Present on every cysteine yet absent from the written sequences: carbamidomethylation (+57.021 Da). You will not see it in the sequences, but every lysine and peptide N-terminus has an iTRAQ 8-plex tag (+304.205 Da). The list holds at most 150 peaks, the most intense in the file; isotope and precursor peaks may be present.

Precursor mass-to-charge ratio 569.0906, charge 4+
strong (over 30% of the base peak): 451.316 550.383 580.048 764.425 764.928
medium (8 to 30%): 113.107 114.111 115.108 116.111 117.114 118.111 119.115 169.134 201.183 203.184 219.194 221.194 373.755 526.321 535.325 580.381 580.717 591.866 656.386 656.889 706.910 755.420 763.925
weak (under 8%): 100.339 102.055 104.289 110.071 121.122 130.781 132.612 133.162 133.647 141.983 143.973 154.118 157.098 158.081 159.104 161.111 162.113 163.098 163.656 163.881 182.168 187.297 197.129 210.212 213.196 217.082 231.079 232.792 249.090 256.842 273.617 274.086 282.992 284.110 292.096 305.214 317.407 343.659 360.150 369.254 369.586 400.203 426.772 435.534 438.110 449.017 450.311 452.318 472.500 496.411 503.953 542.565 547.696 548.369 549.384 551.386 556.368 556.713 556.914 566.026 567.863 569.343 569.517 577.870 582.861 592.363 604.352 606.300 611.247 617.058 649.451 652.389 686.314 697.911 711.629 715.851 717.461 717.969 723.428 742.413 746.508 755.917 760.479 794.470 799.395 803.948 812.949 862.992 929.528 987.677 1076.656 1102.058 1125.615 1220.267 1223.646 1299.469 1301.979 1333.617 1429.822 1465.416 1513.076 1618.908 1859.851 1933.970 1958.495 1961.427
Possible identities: {"KGTSSIETDPVVK": "99%"}
PTMs: only the fixed ones
Chemical formula: C79[13C]21H173N24[15N]3O31
Error: -3.2 ppm
Intensity explained: 53%
Cleavages seen: 9 of 12
Measured neutral mass: 2272.333 Da
Residues the ladder does not order: G2-S5
Explained peaks: 102.055 = E immonium; 113.107 = reporter ion; 114.111 = reporter ion; 115.108 = reporter ion; 116.111 = reporter ion; 117.114 = reporter ion; 118.111 = reporter ion; 119.115 = reporter ion; 121.122 = reporter ion; 169.134 = int PV-CO; 197.129 = int PV; 217.082 = int TD; 305.214 = cleaved tag; 369.254 = b1++; 373.755 = y4++; 451.316 = y1; 452.318 = y1 isotope; 526.321 = b5-H2O++; 535.325 = b5++; 550.383 = y2; 551.386 = y2 isotope; 582.861 = b6-H2O++; 591.866 = b6++; 592.363 = b6++ isotope; 649.451 = y3; 656.386 = b7++; 656.889 = b7++ isotope; 697.911 = b8-H2O++; 706.910 = b8++; 746.508 = y4; 755.420 = b9-H2O++; 755.917 = b9-H2O++ isotope; 764.425 = b9++; 764.928 = b9++ isotope; 803.948 = b10-H2O++; 812.949 = b10++

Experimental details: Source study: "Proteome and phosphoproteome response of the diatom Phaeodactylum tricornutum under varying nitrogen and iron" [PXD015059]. The sample was taken from Phaeodactylum tricornutum. Source instrument: LTQ Orbitrap Velos.